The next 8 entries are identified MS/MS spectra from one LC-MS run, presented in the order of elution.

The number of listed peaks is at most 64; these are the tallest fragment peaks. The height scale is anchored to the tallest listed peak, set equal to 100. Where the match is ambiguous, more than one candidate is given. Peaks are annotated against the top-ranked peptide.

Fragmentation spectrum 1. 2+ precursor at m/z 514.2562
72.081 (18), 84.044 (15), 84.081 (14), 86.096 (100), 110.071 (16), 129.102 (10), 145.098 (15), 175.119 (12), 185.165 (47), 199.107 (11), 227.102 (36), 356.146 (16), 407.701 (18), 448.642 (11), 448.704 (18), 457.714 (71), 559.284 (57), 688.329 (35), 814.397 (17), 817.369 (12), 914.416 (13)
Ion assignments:
| m/z | ion |
|---|---|
| 175.119 | y1 +R |
| 559.284 | y5 |
| 688.329 | y6 +E |
| 817.369 | y7 +E |
| 914.416 | y8 +P |
| 457.714 | y8++ |
| 448.704 | y8-H2O++ |
| 199.107 | int PE-CO |
| 227.102 | int PE |
| 356.146 | int PEE |
| 84.044 | immonium E-H2O |
| 86.096 | immonium L/I |
Putative peptide: IPEEPDTAR
Match confidence: 0.99
Modifications: none | Calculated mass: 1026.4982 Da | Error: -0.3 ppm | Order taken from the database: P5-A8

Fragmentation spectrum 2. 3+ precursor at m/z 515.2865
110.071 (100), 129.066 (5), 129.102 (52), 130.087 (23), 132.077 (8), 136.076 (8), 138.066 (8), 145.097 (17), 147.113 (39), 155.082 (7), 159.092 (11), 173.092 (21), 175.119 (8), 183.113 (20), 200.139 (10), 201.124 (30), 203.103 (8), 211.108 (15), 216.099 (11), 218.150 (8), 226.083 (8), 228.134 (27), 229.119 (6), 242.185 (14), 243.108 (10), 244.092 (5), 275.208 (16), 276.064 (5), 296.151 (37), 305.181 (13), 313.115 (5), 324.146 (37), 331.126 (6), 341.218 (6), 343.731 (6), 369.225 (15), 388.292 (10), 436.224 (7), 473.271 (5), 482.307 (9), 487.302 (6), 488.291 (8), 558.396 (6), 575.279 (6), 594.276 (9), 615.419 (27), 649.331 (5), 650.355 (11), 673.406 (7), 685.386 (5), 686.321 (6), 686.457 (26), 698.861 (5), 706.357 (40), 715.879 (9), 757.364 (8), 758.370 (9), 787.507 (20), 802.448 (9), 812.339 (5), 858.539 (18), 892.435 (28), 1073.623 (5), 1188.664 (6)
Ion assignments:
| m/z | ion |
|---|---|
| 147.113 | y1 +K |
| 275.208 | y2 +K |
| 388.292 | y3 +L |
| 558.396 | y5 +GI |
| 615.419 | y6 +G |
| 686.457 | y7 +A |
| 343.731 | y7++ |
| 787.507 | y8 +T |
| 858.539 | y9 +A |
| 1073.623 | y11 +SQ |
| 1188.664 | y12 +D |
| 715.879 | y14++ +NQ |
| 228.134 | b2 +LN |
| 129.102 | y1-H2O |
| 130.087 | y1-NH3 |
| 650.355 | y13-NH3++ |
| 211.108 | b2-NH3 |
| 200.139 | a2 |
| 313.115 | int QDS-H2O |
| 331.126 | int QDS |
| 341.218 | int GGIL |
Putative peptide: LNQDSQATAGGILKK
Match confidence: 0.99
Modifications: none | Calculated mass: 1542.8366 Da | Error: +0.7 ppm | Order taken from the database: S5-Q6, G11-I12

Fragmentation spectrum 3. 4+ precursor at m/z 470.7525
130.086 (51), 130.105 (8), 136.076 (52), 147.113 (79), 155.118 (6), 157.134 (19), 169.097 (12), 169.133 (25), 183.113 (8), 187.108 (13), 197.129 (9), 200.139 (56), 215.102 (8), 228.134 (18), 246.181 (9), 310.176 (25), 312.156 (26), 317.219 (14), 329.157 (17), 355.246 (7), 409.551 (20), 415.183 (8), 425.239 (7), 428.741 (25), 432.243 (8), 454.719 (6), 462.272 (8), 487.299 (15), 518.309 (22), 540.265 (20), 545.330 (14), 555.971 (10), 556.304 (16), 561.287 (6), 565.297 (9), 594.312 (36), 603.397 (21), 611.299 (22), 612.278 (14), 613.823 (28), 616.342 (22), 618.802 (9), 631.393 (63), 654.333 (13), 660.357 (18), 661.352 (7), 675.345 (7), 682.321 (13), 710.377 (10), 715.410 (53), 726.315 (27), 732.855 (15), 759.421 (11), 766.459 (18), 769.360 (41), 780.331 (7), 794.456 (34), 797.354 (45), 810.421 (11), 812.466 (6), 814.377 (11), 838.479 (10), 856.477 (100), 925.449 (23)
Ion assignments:
| m/z | ion |
|---|---|
| 147.113 | y1 +K |
| 246.181 | y2 +V |
| 317.219 | y3 +A |
| 432.243 | y4 +D |
| 545.330 | y5 +L |
| 660.357 | y6 +D |
| 759.421 | y7 +V |
| 856.477 | y8 +P |
| 428.741 | y8++ |
| 555.971 | y16+++ |
| 594.312 | y17+++ +D |
| 215.102 | b2 +VD |
| 561.287 | b11++ |
| 130.086 | y1-NH3 |
| 187.108 | a2 |
| 312.156 | int PVD |
| 329.157 | int DGR |
| 415.183 | int DLDA |
| 425.239 | int PVDL |
| 540.265 | int PVDLD |
| 611.299 | int PVDLDA |
| 556.304 | y16+++ 13C |
Putative peptide: VDGRPGENAKPVDLDAVK
Match confidence: 0.99
Modifications: none | Calculated mass: 1878.9799 Da | Error: +0.5 ppm | Order taken from the database: G3-K10

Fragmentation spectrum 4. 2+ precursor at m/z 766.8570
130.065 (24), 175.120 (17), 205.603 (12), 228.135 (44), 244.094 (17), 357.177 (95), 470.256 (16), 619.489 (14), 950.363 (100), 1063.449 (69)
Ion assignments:
| m/z | ion |
|---|---|
| 175.120 | y1 +R |
| 950.363 | y8 |
| 1063.449 | y9 +I |
| 228.135 | b2 +IN |
| 357.177 | b3 +E |
| 470.256 | b4 +L |
| 244.094 | int NE |
Putative peptide: INELIGSEEDEER
Match confidence: 0.90
Modifications: none | Calculated mass: 1531.7002 Da | Error: -0.5 ppm | Order taken from the database: I1-N2, G6-E12

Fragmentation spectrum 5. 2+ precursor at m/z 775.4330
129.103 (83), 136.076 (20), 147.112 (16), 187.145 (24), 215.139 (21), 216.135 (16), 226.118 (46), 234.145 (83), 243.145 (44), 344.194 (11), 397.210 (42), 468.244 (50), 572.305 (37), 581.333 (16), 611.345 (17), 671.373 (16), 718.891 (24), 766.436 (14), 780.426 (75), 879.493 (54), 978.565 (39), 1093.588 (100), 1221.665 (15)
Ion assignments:
| m/z | ion |
|---|---|
| 147.112 | y1 +K |
| 234.145 | y2 +S |
| 397.210 | y3 +Y |
| 468.244 | y4 +A |
| 581.333 | y5 +L |
| 780.426 | y7 +AQ |
| 879.493 | y8 +V |
| 978.565 | y9 +V |
| 1093.588 | y10 +D |
| 611.345 | y11++ +K |
| 718.891 | y13++ +TN |
| 215.139 | b2 +IT |
| 572.305 | b5 +NKD |
| 671.373 | b6 +V |
| 129.103 | y1-H2O |
| 216.135 | y2-H2O |
| 187.145 | a2 |
| 766.436 | prec-H2O++ |
| 243.145 | int NK |
| 344.194 | int TNK |
| 136.076 | immonium Y |
Putative peptide: ITNKDVVAQLAYSK
Match confidence: 0.99
Modifications: none | Calculated mass: 1548.8512 Da | Error: +0.2 ppm | Order taken from the database: A8-Q9

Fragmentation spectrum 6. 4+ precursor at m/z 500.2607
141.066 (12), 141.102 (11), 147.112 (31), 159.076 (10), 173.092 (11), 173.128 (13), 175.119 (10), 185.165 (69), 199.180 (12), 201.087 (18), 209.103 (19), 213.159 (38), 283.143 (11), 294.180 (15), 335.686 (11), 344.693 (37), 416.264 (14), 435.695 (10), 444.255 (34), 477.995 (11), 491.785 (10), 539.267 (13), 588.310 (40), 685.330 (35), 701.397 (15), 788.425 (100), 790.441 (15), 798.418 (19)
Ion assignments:
| m/z | ion |
|---|---|
| 147.112 | y1 +K |
| 294.180 | y2 +F |
| 344.693 | y5++ +HKE |
| 209.103 | b2 +AH |
| 435.695 | b7++ |
| 335.686 | y5-H2O++ |
Putative peptide: AHDDRFQIIVDHKEFK
Match confidence: 0.90
Modifications: none | Calculated mass: 1997.0119 Da | Error: +0.9 ppm | Order taken from the database: A1-H2, D3-Q7, I8-D11, H12-E14
Likely interfering peptide: VLSIGDGIAR [z=2] - y1 175.119, b2 213.159, y4 416.264, y6 588.310, y7 701.397, y8 788.425

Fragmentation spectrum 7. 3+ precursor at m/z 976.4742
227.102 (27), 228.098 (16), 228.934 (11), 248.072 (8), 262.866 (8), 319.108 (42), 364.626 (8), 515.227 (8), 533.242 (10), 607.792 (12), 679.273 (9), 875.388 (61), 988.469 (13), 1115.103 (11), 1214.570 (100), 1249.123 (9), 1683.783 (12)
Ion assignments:
| m/z | ion |
|---|---|
| 679.273 | y5 |
| 875.388 | y7 +PV |
| 988.469 | y8 +L |
| 1214.570 | y10 +PE |
| 607.792 | y10++ |
| 1683.783 | y15 |
| 248.072 | b2 +SC(+57.02) |
| 319.108 | b3 +A |
| 533.242 | b5 +LT |
| 515.227 | b5-H2O |
| 227.102 | int PE |
Putative peptide: SC(+57.02)ALTILNENKPGDSIPELPVNC(+57.02)EEK
Match confidence: 0.90
Modifications: carbamidomethylation on C2 and carbamidomethylation on C23 | Calculated mass: 2926.4052 Da | Error: -1.5 ppm | Order taken from the database: S1-C2, L4-T5, I6-K11, P12-I16, P17-E18, P20-V21, N22-K26

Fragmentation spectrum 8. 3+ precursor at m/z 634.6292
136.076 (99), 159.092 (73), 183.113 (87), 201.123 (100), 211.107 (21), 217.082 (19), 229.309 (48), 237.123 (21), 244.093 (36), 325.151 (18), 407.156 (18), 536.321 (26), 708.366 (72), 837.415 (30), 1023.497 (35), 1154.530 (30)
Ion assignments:
| m/z | ion |
|---|---|
| 536.321 | y5 |
| 708.366 | y7 +GD |
| 837.415 | y8 +E |
| 1023.497 | y9 +W |
| 1154.530 | y10 +M |
| 211.107 | b2-H2O |
| 325.151 | b3-H2O |
| 201.123 | a2 |
| 244.093 | int NE |
| 407.156 | int NEY |
| 136.076 | immonium Y |
| 159.092 | immonium W |
Putative peptide: EVNEYLMWEGDFGGKK
Match confidence: 0.90
Modifications: none | Calculated mass: 1900.8665 Da | Error: -0.4 ppm | Order taken from the database: E1-L6, G10-D11, F12-K16

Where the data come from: In terms of species, the sample is from Caenorhabditis elegans. Digestion of the proteins employed trypsin. Spectra were recorded on Q Exactive HF using HCD fragmentation.